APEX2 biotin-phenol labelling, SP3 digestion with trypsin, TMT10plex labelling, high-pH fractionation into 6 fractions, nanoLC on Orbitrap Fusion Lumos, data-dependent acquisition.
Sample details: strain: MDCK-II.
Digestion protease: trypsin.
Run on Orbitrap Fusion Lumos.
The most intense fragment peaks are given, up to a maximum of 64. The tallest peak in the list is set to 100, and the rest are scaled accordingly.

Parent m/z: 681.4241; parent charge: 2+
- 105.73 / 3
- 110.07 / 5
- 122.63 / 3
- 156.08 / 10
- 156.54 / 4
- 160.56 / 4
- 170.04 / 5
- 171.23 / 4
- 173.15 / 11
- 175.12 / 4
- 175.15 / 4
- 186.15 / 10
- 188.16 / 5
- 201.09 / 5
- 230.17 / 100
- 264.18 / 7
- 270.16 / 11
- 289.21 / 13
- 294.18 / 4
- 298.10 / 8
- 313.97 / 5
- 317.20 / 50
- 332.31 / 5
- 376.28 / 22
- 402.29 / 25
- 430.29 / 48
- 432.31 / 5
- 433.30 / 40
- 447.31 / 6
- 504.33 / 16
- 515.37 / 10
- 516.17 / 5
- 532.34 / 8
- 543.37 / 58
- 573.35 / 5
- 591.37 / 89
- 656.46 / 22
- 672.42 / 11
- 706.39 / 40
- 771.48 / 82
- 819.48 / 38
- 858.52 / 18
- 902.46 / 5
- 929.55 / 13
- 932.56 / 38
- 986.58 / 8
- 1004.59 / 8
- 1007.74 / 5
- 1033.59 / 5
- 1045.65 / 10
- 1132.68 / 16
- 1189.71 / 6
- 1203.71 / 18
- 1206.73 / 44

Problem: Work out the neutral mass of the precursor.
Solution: 1360.834 Da [(m/z − 1.00728) × 2].

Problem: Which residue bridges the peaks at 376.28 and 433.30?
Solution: The step is 57.02; glycine (G) has residue mass 57.02 and matches it.

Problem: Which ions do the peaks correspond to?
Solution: 230.17 -> intact tag | 289.21 -> a1 | 317.20 -> b1 | 376.28 -> y1 | 402.29 -> a2 | 430.29 -> b2 | 433.30 -> y2 | 504.33 -> y3 | 515.37 -> a3 | 543.37 -> b3 | 591.37 -> y4 | 656.46 -> b4 | 672.42 -> parent-H2O++ | 706.39 -> y5 | 771.48 -> b5 | 819.48 -> y6 | 858.52 -> b6 | 929.55 -> b7 | 932.56 -> y7 | 986.58 -> b8 | 1045.65 -> y8

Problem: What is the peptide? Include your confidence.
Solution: (+229.16)-SILLDSAGK(+229.16) 0.99

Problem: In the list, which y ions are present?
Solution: y1, y2, y3, y4, y5, y6, y7 and y8.

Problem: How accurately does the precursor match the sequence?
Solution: The calculated m/z is 681.4239, so the error is +0.4 ppm.

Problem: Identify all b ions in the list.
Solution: b1, b2, b3, b4, b5, b6, b7 and b8.

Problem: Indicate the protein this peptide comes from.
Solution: All-trans-retinol 13,14-reductase (RETSAT, A0A8C0RYE7), residues 320 to 328 (other genes whose proteins hold it: 3).